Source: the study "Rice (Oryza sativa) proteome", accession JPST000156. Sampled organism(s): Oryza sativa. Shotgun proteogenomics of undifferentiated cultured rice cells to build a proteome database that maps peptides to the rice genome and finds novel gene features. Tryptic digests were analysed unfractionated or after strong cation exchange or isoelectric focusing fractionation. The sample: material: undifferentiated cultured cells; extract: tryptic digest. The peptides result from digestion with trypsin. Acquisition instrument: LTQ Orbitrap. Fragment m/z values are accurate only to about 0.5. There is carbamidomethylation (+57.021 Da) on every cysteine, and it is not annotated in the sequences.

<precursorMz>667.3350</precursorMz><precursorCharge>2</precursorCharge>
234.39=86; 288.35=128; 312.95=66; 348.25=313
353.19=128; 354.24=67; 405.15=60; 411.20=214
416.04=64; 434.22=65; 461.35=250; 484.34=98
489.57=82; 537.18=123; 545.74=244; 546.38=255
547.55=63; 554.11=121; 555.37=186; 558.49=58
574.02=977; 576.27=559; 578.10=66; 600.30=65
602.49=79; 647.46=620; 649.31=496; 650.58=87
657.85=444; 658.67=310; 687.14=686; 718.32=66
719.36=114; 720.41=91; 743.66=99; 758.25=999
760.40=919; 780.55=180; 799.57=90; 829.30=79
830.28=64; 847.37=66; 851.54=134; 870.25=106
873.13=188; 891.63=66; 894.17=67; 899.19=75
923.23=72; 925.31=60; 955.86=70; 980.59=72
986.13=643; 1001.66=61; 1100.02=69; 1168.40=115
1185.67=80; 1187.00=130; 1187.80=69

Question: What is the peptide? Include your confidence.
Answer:
1. (pyro)-QLEGYLADINSK, high

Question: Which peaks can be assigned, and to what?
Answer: 758.25: b7, 574.02: b5, 760.40: y7, 687.14: b6, 647.46: y6, 576.27: y5, 657.85: p-H2O++, 348.25: y3, 546.38: y10-H2O++ or a5, 461.35: y4, 411.20: b4, 873.13: b8, 555.37: y10++, 234.39: y2, 980.59: y9

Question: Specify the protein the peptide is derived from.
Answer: Auxin transport protein BIG (Os09g0247700, B9G2A8), residues 1098 to 1109; it is shared, with other genes numbering 1.

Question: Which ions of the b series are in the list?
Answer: b4, b5, b6, b7 and b8.

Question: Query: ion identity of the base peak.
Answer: Peak at m/z 758.25, assigned b7: the first 7 residues (QLEGYLA), charge 1+.

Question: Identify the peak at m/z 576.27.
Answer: For m/z 576.27, the assignment is y5: the last 5 residues (DINSK), charge 1+.